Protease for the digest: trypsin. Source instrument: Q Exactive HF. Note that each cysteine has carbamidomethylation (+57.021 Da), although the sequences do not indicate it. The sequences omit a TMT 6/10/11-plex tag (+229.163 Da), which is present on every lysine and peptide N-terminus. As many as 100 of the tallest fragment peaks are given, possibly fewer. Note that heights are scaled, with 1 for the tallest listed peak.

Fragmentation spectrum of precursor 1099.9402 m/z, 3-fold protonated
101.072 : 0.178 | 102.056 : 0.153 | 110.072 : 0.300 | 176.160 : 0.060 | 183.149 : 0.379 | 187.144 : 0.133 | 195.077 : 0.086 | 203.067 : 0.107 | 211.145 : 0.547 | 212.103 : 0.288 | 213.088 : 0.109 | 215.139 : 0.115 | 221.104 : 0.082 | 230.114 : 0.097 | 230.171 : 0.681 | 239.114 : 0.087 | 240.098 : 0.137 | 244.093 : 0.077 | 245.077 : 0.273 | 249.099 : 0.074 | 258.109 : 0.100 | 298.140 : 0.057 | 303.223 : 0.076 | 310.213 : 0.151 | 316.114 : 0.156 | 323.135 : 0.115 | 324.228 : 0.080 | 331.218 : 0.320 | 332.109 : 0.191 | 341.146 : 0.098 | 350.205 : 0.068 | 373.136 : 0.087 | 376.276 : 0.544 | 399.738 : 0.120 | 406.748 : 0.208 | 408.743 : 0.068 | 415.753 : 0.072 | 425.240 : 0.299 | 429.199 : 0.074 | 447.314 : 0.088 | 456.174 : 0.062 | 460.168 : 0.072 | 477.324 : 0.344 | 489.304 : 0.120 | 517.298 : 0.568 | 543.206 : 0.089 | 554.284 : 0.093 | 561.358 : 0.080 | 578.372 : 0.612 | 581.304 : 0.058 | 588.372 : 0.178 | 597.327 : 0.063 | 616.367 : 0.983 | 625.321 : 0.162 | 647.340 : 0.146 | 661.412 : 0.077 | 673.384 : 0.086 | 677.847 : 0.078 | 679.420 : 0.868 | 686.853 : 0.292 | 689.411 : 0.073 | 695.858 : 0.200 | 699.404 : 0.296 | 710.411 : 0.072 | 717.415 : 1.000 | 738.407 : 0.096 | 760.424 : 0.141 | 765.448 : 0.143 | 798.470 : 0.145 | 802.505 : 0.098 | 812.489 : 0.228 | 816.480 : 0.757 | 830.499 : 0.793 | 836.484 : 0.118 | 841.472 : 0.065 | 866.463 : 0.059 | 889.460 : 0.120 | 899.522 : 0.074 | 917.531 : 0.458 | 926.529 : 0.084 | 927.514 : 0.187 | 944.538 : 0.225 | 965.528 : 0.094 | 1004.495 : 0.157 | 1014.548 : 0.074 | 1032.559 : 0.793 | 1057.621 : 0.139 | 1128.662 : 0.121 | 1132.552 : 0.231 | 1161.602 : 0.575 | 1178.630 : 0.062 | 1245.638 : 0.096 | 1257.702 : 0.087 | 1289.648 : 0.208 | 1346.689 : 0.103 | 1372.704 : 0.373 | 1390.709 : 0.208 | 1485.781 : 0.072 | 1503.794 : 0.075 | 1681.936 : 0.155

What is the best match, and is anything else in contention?
TWVTLSDEQTILPLVDEALQHTTTK (confidence 99%)

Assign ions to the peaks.
376.276 is y1; 477.324 is y2; 578.372 is y3; 679.420 is y4; 816.480 is y5; 408.743 is y5++; 944.538 is y6; 1057.621 is y7; 1128.662 is y8; 1257.702 is y9; 1681.936 is y13; 841.472 is y13++; 331.218 is b1; 517.298 is b2; 616.367 is b3; 717.415 is b4; 830.499 is b5; 917.531 is b6; 1032.559 is b7; 1161.602 is b8; 1390.709 is b10; 1503.794 is b11; 661.412 is y4-H2O; 798.470 is y5-H2O; 399.738 is y5-H2O++; 926.529 is y6-H2O; 927.514 is y6-NH3; 699.404 is b4-H2O; 812.489 is b5-H2O; 899.522 is b6-H2O; 1014.548 is b7-H2O; 1485.781 is b11-H2O; 303.223 is a1; 489.304 is a2; 588.372 is a3; 802.505 is a5; 183.149 is LP-CO internal; 187.144 is TL-CO internal; 203.067 is SD internal; 211.145 is LP internal; 212.103 is QT-H2O internal; 215.139 is TL internal; 221.104 is HT-H2O internal; 230.114 is QT internal; 239.114 is HT internal; 240.098 is EQ-H2O internal; 245.077 is DE internal; 258.109 is EQ internal; 310.213 is PLV internal; 316.114 is DEA internal; 324.228 is ILP internal; 332.109 is SDE internal; 373.136 is DEQ internal; 425.240 is PLVD internal; 429.199 is DEAL internal; 460.168 is SDEQ internal; 554.284 is PLVDE internal; 625.321 is PLVDEA internal; 101.072 is immonium Q; 102.056 is immonium E; 110.072 is immonium H; 230.171 is cleaved tag

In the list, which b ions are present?
b1, b2, b3, b4, b5, b6, b7, b8, b10 and b11.

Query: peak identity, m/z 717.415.
You are looking at b4 at m/z 717.415, which corresponds to the first 4 residues (TWVT), charge 1+.

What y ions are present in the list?
y1, y2, y3, y4, y5, y6, y7, y8, y9 and y13.

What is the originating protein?
Laminin subunit alpha-2 (Lama2, Q60675), residues 1180 to 1204.